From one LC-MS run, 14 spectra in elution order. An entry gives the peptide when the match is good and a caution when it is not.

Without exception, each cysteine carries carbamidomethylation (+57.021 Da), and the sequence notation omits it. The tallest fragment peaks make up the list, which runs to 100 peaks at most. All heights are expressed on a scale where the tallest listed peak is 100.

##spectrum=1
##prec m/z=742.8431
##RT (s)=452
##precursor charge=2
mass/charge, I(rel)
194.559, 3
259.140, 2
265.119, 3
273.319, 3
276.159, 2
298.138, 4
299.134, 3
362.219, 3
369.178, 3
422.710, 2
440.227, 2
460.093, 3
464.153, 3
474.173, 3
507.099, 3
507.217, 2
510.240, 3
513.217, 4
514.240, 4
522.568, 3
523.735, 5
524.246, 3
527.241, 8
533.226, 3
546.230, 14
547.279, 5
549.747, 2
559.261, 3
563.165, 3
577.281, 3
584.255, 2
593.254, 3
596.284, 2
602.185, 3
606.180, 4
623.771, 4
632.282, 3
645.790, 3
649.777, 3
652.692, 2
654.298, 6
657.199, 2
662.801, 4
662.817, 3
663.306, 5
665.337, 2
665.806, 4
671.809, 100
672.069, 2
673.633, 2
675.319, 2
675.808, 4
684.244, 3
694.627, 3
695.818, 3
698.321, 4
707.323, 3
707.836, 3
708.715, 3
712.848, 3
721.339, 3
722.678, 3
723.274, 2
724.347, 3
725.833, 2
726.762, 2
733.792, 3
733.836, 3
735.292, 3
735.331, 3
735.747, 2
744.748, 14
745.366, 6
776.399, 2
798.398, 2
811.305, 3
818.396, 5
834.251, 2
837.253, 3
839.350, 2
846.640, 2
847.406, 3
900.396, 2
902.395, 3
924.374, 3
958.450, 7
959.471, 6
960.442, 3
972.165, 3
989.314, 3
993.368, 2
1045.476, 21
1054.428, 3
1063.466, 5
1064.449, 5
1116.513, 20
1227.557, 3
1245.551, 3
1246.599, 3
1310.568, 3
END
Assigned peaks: internal APE at 298.138 | internal ASGT(-h2o) at 299.134 | b4 at 369.178 | y11-H2O^2 at 514.240 | b6 at 527.241 | y5 at 547.279 | y12-H2O^2 at 549.747 | b7 at 584.255 | y14-H2O^2 at 662.801 | y14-NH3^2 at 663.306 | y14^2 at 671.809 | y15-H2O^2 at 698.321 | y15^2 at 707.323 | y7 at 721.339 | precursor-H2O^2 at 733.836 | y8 at 818.396 | y10 at 958.450 | y11 at 1045.476 | y12 at 1116.513 | y13-H2O at 1227.557 | y13 at 1245.551 | b15 at 1310.568
Best candidate: AAPEASGT(-h2o)PSSDAVSR [90%]
Bonds covered: 11 of 15

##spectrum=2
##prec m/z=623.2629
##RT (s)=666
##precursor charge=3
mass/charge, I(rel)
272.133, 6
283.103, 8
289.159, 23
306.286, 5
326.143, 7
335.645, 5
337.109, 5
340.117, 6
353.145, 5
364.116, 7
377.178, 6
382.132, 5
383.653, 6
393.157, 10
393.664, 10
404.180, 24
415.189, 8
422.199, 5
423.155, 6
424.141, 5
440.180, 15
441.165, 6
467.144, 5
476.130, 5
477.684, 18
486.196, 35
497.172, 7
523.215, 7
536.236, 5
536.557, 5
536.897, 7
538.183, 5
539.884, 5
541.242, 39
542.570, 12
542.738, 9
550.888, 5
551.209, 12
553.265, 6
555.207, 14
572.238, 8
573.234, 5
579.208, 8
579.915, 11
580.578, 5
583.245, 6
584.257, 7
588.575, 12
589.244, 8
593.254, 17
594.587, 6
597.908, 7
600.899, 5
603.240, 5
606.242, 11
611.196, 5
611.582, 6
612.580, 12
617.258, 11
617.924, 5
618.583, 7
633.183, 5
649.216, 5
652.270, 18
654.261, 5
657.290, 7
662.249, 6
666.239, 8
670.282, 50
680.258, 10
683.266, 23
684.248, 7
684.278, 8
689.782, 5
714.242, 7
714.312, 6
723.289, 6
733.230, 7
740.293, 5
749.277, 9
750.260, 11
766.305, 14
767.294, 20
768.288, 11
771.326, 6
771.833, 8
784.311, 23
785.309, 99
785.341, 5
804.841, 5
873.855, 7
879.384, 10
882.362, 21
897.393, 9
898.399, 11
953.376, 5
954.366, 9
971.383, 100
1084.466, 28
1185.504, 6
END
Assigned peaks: y2-NH3 at 272.133 | y2 at 289.159 | y5^2 at 335.645 | internal DEH at 382.132 | y6^2 at 393.157 | y3 at 404.180 | b4-H2O at 423.155 | b4-NH3 at 424.141 | internal T(-h2o)NNQ at 440.180 | b4 at 441.165 | y7-NH3^2 at 477.684 | y7^2 at 486.196 | b5-NH3 at 538.183 | y4 at 541.242 | y8^2 at 542.738 | b5 at 555.207 | y9-H2O^2 at 584.257 | y9^2 at 593.254 | precursor-H2O^3 at 617.258 | y5-H2O at 652.270 | y10^2 at 657.290 | b6-NH3 at 666.239 | y5 at 670.282 | b6 at 683.266 | y11^2 at 714.312 | b7-H2O at 766.305 | b7-NH3 at 767.294 | y6-NH3 at 768.288 | y12^2 at 771.326 | y12^2 13C at 771.833 | b7 at 784.311 | y6 at 785.309 | b8-H2O at 879.384 | b8 at 897.393 | y7-H2O at 953.376 | y7-NH3 at 954.366 | y7 at 971.383 | y8 at 1084.466 | y9 at 1185.504
Best candidate: NET(-h2o)NNQTIWDEHDNR [60%]; or NE(-h2o)TNNQTIWDEHDNR [30%]
The peaks do not settle the modification site.

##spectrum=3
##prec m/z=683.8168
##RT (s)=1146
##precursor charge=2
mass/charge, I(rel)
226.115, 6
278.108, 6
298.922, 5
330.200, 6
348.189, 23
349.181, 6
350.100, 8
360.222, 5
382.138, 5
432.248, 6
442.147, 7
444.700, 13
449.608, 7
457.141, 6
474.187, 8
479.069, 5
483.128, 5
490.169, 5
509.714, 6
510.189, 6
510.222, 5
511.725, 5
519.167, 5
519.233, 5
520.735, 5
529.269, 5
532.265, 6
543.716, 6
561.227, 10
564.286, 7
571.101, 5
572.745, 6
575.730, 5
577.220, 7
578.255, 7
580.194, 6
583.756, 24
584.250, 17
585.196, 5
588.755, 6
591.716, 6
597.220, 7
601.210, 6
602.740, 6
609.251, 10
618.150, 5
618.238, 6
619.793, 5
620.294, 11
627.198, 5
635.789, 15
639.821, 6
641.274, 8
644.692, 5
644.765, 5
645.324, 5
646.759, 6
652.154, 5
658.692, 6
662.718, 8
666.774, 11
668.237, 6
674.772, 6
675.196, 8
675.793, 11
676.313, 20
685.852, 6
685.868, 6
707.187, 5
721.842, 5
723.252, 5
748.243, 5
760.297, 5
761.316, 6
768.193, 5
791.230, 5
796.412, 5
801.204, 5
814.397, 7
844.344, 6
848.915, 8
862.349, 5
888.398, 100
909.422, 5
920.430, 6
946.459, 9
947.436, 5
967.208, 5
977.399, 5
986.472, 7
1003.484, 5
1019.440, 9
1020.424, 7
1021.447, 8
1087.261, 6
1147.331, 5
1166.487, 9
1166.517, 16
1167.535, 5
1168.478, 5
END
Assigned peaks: b3 at 348.189 | y3 at 432.248 | y7^2 at 444.700 | y8^2 at 510.222 | y4-H2O at 529.269 | y9^2 at 583.756 | y5 at 676.313 | y7 at 888.398 | y8 at 1019.440 | y9 at 1166.517
Best candidate: TVFMPDEDERK [98%]
Bonds covered: 5 of 10

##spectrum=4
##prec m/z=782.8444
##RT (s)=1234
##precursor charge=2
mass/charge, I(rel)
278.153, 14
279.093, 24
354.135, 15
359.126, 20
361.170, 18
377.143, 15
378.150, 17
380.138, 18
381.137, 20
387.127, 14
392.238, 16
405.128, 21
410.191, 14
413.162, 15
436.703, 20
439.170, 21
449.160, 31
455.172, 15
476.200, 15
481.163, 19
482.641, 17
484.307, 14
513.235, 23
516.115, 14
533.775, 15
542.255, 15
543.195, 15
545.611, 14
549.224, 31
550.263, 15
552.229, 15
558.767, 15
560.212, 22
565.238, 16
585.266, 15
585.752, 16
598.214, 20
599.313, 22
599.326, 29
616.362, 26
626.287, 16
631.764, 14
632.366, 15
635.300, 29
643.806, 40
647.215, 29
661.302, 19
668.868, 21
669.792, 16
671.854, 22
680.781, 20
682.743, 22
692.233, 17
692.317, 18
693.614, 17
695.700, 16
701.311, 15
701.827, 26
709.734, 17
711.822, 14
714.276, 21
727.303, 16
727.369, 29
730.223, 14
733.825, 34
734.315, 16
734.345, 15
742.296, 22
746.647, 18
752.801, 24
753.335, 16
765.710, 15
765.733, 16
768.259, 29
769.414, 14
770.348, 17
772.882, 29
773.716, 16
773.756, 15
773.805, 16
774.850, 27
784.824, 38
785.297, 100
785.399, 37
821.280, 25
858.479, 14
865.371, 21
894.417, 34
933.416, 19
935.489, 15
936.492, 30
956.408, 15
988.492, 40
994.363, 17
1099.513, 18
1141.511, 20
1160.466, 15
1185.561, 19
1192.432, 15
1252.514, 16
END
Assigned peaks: b2 at 279.093 | b3 at 380.138 | b4 at 449.160 | y4-H2O at 484.307 | y9-NH3^2 at 550.263 | y9^2 at 558.767 | y5-NH3 at 599.326 | y5 at 616.362 | y11-NH3^2 at 635.300 | y11^2 at 643.806 | b6 at 692.233 | y12-H2O^2 at 692.317 | y12^2 at 701.311 | b7 at 821.280 | y8 at 988.492 | y9-NH3 at 1099.513 | y10 at 1185.561 | b10 at 1192.432
Best candidate: YDTS(-h2o)QDEQNELLK [85%]; or other [15%]
Bonds covered: 9 of 12

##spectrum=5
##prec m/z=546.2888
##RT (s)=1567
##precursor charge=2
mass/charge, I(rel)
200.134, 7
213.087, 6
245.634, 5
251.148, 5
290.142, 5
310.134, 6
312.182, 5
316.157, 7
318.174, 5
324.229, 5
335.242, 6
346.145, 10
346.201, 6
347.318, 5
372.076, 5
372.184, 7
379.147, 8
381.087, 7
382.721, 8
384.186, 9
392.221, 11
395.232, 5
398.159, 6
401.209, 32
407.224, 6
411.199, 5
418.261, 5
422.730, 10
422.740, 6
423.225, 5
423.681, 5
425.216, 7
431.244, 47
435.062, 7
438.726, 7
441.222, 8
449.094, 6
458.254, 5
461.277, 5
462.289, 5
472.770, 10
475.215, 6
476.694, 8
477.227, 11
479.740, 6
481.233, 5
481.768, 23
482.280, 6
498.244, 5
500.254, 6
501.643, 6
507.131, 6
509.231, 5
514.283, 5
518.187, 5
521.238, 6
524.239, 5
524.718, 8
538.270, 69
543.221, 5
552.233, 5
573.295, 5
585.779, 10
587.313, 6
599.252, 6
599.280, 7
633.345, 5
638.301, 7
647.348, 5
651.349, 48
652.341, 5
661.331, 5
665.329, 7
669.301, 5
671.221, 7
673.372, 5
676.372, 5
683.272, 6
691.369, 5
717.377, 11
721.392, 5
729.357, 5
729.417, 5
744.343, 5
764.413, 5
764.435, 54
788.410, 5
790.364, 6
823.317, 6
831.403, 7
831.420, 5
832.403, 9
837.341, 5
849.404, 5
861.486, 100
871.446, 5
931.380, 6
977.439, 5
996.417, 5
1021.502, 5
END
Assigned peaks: b2-H2O at 213.087 | internal LH at 251.148 | b3-H2O at 310.134 | y6^2 at 382.721 | y3-NH3 at 384.186 | y3 at 401.209 | y7-NH3^2 at 422.730 | b4-H2O at 423.225 | y7^2 at 431.244 | y8-H2O^2 at 472.770 | y8^2 at 481.768 | y4-NH3 at 521.238 | y4 at 538.270 | y5-H2O at 633.345 | y5 at 651.349 | b6 at 691.369 | y6 at 764.435 | b7 at 788.410 | y7 at 861.486
Best candidate: ETPLLHPER [99%]
Bonds covered: 7 of 8

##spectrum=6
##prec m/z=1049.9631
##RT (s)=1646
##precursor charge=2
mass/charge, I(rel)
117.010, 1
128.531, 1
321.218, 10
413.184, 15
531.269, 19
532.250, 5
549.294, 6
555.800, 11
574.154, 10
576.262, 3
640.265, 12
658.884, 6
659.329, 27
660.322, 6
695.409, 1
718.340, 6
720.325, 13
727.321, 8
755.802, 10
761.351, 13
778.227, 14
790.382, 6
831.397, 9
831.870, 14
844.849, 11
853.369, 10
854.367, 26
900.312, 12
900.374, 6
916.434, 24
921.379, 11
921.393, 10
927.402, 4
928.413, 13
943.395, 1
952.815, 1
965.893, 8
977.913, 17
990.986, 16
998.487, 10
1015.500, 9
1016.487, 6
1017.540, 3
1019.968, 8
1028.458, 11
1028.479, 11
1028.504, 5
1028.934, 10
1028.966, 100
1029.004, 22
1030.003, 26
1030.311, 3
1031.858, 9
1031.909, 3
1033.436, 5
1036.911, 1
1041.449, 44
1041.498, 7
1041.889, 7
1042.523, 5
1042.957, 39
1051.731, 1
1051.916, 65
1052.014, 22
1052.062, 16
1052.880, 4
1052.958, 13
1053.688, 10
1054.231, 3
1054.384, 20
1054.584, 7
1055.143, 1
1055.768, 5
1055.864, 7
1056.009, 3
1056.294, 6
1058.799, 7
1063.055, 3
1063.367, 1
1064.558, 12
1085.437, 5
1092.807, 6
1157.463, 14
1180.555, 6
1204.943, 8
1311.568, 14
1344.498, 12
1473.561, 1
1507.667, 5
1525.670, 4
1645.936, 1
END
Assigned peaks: b4 at 531.269 | y4-NH3 at 532.250 | b5 at 659.329 | b11^2 at 718.340 | y6 at 761.351 | y13-NH3^2 at 844.849 | y13^2 at 853.369 | b7 at 916.434 | y7 at 921.393 | b8-NH3 at 998.487 | b8 at 1015.500 | precursor-NH3^2 at 1041.449 | y10 at 1311.568
Best candidate: FVFHQEQVYCPDCAKK(carb) [75%]; or FVFHQEQVYCPDCAK(carb)K [15%]
The peaks do not settle the modification site.

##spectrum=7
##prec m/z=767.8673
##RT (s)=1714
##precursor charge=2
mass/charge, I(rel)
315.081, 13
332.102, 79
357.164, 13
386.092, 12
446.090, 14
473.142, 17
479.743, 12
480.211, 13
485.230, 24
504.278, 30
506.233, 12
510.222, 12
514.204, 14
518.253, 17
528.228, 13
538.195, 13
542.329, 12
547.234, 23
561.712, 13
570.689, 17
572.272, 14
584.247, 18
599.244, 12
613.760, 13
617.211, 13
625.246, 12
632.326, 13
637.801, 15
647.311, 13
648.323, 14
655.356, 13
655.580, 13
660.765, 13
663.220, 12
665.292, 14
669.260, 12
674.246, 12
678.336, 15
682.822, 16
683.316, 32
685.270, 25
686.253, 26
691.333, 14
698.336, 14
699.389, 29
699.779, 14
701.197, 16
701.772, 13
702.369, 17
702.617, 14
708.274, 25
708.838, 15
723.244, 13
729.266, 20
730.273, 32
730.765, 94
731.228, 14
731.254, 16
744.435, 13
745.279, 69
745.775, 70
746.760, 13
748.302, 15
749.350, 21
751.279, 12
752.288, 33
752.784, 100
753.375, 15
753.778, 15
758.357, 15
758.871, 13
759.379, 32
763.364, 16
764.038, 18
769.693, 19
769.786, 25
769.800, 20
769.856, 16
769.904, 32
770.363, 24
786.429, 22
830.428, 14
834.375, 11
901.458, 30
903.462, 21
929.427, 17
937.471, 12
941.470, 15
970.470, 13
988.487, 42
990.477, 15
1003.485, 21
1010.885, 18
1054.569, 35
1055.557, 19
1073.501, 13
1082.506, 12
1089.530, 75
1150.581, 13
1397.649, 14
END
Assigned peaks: b3 at 332.102 | b5-H2O at 528.228 | b7 at 748.302 | precursor-H2O^2 at 758.357 | y7 at 786.429 | y8 at 901.458 | y9-H2O at 970.470 | y9 at 988.487 | y10 at 1089.530
Best candidate: SDELTSDSPVQDIK with an M+1 precursor [85%]; or other [15%]
Bonds covered: 5 of 13

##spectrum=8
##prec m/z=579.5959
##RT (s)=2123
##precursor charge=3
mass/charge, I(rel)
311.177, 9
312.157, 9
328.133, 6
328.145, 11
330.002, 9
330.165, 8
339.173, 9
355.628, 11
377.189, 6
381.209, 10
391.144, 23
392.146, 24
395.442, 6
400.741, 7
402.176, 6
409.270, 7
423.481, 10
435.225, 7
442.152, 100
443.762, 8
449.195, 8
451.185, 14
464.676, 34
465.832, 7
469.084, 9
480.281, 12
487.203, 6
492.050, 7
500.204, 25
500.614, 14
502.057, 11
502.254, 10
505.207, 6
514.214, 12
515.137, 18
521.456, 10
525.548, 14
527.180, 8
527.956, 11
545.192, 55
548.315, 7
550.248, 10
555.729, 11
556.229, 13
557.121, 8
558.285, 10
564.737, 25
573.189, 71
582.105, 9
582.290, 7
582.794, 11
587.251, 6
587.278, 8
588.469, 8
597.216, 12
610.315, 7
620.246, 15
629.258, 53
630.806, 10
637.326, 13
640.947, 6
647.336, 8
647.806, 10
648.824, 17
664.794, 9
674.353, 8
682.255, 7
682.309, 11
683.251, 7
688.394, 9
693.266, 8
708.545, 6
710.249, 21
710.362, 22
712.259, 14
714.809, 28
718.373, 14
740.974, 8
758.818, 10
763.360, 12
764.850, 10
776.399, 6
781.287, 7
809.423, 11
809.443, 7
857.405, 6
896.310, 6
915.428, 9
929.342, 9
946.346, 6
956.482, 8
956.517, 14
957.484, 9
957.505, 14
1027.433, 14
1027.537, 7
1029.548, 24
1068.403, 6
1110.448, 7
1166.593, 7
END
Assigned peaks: internal VTE at 330.165 | b6^2 at 355.628 | y3 at 381.209 | b7^2 at 391.144 | b4 at 442.152 | b8^2 at 464.676 | y4 at 480.281 | b9-H2O^2 at 505.207 | b9^2 at 514.214 | b10-H2O^2 at 555.729 | b10-NH3^2 at 556.229 | b10^2 at 564.737 | b5 at 573.189 | y10^2 at 582.794 | b11-H2O^2 at 620.246 | b11^2 at 629.258 | a6 at 682.255 | b6 at 710.249 | y6 at 710.362 | b7 at 781.287 | y7 at 809.443 | y8 at 956.517 | b9 at 1027.433 | y9 at 1027.537 | b10-H2O at 1110.448
Best candidate: QS(-h2o)EDMHAFVTEVAYK [30%]; or QSED(-h2o)MHAFVTEVAYK [30%]; or QSE(-h2o)DMHAFVTEVAYK [25%]
The peaks do not settle the modification site.

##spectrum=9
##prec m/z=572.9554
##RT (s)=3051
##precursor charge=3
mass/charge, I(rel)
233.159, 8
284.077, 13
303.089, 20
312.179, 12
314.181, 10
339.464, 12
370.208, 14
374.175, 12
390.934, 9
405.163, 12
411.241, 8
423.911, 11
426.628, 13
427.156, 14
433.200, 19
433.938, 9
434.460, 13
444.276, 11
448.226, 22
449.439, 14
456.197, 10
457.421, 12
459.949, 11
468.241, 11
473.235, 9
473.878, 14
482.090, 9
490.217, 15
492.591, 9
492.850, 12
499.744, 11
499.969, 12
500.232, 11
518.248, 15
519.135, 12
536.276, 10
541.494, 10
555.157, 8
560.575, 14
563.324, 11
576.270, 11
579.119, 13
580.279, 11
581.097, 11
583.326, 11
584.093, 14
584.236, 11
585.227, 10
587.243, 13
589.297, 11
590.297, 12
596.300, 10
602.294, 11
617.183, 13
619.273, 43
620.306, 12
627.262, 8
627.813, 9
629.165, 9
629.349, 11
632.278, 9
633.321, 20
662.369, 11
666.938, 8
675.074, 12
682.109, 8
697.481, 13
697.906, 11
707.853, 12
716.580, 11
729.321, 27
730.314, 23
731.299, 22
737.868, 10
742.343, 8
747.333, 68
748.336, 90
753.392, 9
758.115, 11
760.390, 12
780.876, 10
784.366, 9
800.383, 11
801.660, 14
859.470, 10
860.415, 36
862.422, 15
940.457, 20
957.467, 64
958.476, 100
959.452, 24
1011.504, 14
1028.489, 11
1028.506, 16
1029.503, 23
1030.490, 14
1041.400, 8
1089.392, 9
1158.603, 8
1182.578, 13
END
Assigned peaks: a2 at 233.159 | internal AAK(carb) at 314.181 | y5^2 at 374.175 | y3 at 433.200 | b5 at 518.248 | y4 at 619.273 | y5-H2O at 729.321 | y5-NH3 at 730.314 | y5 at 747.333 | b7 at 760.390 | y6 at 860.415 | y7 at 957.467 | y8 at 1028.506 | y9-NH3 at 1182.578
Best candidate: IFDAAK(carb)APIQWEER [35%]; or (carb)-IFDAAKAPIQWEER [5%]; or other [60%]
The peaks do not settle the modification site.

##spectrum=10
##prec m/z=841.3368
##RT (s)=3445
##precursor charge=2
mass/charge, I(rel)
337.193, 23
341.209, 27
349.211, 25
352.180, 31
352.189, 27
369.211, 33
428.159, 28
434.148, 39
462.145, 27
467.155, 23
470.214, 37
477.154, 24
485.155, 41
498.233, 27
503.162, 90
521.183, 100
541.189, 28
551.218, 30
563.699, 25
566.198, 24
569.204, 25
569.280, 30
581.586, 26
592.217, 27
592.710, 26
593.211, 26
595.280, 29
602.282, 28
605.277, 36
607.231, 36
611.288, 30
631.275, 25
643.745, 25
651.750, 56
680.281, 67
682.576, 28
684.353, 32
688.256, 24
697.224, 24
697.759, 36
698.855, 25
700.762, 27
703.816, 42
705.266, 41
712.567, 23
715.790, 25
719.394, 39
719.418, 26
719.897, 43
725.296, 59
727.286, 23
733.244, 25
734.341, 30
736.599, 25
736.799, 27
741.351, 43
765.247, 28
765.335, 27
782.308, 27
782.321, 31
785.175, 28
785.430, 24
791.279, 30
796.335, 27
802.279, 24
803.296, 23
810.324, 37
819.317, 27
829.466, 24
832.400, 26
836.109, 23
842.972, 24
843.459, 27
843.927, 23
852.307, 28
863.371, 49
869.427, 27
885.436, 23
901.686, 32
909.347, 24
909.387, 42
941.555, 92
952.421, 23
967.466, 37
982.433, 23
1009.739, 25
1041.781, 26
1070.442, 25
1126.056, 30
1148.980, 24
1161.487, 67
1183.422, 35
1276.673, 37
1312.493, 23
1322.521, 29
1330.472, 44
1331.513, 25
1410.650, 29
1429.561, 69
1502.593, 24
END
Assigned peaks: y3 at 352.189 | b5 at 434.148 | b6-H2O at 503.162 | b6 at 521.183 | b8 at 705.266 | b9-NH3 at 802.279 | b9 at 819.317 | y7 at 863.371 | y10 at 1161.487 | b12 at 1183.422 | b13-H2O at 1312.493 | b13 at 1330.472 | b14 at 1429.561
Best candidate: SDSSGSPSNCFGFVAY [80%]; or other [20%]

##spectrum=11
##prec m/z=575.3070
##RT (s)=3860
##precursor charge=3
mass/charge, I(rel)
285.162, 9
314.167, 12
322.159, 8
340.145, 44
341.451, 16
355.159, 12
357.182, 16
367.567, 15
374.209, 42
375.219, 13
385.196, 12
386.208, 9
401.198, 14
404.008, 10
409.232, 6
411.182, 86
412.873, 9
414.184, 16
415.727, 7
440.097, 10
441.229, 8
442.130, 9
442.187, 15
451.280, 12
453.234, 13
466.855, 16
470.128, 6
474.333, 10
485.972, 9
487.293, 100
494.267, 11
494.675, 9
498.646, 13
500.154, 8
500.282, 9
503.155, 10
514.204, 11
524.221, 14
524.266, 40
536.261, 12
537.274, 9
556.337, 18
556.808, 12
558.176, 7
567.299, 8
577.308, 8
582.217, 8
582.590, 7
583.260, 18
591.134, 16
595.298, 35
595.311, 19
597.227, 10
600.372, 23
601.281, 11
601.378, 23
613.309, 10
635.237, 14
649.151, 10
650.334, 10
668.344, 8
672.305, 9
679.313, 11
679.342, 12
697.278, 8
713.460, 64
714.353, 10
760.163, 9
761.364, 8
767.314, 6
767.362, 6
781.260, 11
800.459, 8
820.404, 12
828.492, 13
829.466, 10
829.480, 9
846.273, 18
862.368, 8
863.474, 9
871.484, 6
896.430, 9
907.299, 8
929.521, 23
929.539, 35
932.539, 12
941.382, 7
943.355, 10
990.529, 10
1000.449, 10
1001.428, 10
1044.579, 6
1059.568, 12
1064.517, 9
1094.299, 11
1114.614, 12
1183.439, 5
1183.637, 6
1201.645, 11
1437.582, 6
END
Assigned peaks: y2-H2O at 285.162 | internal EAL at 314.167 | b3 at 340.145 | y3-NH3 at 357.182 | y3 at 374.209 | b4 at 411.182 | y4 at 487.293 | b5 at 524.266 | y10-NH3^2 at 556.808 | b6 at 595.311 | y5 at 600.372 | y6 at 713.460 | y7 at 828.492 | b9 at 896.430 | y8 at 929.539 | y11-NH3 at 1183.637
Best candidate: (pyro)-EVEALAAETDLLLAQR [75%]; or other [25%]

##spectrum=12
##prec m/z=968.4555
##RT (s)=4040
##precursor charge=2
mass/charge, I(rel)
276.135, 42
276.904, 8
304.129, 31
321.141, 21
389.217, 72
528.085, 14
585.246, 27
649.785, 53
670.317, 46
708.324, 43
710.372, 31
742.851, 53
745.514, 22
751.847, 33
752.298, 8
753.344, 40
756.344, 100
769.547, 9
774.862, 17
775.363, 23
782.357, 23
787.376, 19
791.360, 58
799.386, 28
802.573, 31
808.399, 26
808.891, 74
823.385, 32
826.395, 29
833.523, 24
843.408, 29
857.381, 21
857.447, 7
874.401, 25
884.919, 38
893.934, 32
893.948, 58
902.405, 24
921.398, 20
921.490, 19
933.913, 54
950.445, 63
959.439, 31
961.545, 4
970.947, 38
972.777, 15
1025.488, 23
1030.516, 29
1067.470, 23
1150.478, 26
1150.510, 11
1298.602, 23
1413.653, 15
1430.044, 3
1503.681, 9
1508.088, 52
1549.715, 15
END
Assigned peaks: b2 at 276.135 | y3 at 321.141 | b3 at 389.217 | y6 at 710.372 | b12-H2O^2 at 742.851 | b12^2 at 751.847 | b6 at 787.376 | b13-H2O^2 at 799.386 | b13^2 at 808.399 | b14-NH3^2 at 843.408 | b15-NH3^2 at 893.934 | b8 at 1025.488
Best candidate: FQLPDWHTNSYLLSTN [85%]; or other [15%]
Bonds covered: 7 of 15

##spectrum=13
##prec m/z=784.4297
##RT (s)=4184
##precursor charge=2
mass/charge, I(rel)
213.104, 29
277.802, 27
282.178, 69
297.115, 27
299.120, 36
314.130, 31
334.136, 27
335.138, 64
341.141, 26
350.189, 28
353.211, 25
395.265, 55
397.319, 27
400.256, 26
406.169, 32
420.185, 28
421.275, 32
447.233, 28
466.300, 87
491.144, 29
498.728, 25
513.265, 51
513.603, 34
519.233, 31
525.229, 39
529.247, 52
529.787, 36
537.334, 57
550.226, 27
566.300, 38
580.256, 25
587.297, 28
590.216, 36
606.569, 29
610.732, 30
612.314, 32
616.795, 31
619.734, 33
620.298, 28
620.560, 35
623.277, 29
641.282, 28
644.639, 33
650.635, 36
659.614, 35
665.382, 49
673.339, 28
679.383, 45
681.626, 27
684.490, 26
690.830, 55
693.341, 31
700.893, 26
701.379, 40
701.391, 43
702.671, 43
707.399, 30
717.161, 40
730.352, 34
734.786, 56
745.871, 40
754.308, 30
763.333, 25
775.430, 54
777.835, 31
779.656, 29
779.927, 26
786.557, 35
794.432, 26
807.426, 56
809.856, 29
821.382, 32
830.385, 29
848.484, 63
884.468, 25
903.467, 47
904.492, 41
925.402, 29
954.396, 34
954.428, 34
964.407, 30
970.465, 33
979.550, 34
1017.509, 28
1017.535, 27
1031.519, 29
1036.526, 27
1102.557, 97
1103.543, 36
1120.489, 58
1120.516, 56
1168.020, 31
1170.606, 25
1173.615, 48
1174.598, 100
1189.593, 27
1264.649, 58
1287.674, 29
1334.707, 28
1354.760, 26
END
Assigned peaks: b3 at 282.178 | b4 at 395.265 | b5 at 466.300 | b6 at 537.334 | y11^2 at 587.297 | b7 at 665.382 | precursor-H2O^2 at 775.430 | b8 at 794.432 | y8 at 903.467 | y9 at 1031.519 | y10 at 1102.557 | y11 at 1173.615
Best candidate: PALLAAQEALDTLNK [80%]; or other [20%]

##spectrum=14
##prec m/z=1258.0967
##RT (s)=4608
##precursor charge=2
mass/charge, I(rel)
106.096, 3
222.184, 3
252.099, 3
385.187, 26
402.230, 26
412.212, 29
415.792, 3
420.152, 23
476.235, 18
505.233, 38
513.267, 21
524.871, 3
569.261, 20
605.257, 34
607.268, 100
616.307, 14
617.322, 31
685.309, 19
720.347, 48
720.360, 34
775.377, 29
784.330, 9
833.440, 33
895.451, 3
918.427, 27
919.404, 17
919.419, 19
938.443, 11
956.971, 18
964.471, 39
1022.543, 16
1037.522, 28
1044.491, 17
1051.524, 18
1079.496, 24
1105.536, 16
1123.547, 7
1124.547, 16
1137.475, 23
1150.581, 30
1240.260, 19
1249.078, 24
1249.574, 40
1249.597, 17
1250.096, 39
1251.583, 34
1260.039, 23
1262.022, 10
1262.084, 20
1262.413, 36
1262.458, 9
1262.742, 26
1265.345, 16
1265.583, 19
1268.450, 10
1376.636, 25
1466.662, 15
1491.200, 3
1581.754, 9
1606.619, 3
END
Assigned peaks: b5-H2O at 412.212 | y4 at 476.235 | y5 at 607.268 | b8-NH3 at 685.309 | y6 at 720.360 | y7 at 833.440 | b10-H2O at 918.427 | b10-NH3 at 919.419 | y8 at 964.471 | y10-NH3 at 1105.536 | b12 at 1150.581 | precursor-H2O^2 at 1249.078 | precursor-H2O^2 13C at 1249.574 | precursor-NH3^2 at 1249.597 | precursor-NH3^2 13C at 1250.096 | b13 at 1265.583 | b15-NH3 at 1376.636 | y14 at 1466.662
Best candidate: GTVTAANSSFLTDGASAMLIMAEEK [90%]
Bonds covered: 8 of 24

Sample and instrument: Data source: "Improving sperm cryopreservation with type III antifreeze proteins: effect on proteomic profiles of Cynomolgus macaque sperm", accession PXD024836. The sample: organism: Macaca fascicularis; material: sperm. The protein sample was treated with trypsin for digestion. The data come from timsTOF Pro.